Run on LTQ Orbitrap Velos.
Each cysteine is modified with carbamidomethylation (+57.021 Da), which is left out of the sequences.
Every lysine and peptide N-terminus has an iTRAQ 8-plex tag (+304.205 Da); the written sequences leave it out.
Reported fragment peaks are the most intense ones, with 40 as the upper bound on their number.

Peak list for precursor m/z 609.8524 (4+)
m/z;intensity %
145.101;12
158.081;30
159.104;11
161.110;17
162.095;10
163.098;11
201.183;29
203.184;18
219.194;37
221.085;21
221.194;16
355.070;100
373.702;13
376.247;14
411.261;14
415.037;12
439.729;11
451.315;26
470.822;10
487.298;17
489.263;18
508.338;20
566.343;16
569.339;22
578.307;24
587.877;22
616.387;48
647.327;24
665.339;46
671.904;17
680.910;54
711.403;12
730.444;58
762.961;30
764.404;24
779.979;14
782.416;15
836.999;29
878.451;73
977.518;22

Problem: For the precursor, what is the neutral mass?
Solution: Subtract 1.00728 from the m/z and multiply the result by 4: 2435.380 Da.

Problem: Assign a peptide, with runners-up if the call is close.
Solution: {"ASDSVNVVEGPHKGK": "99%"}

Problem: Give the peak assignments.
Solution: 376.25 b1 | 411.26 y6^3+ | 451.32 y1 | 470.82 y3^2+ | 487.30 y8^3+ | 508.34 y2 | 578.31 b3 | 587.88 y5^2+ | 616.39 y6^2+ | 647.33 b4-18 | 665.34 b4 | 671.90 y7-18^2+ | 680.91 y7^2+ | 730.44 y8^2+ | 764.40 b5 | 779.98 y9^2+ | 837.00 y10^2+ | 878.45 b6 | 977.52 b7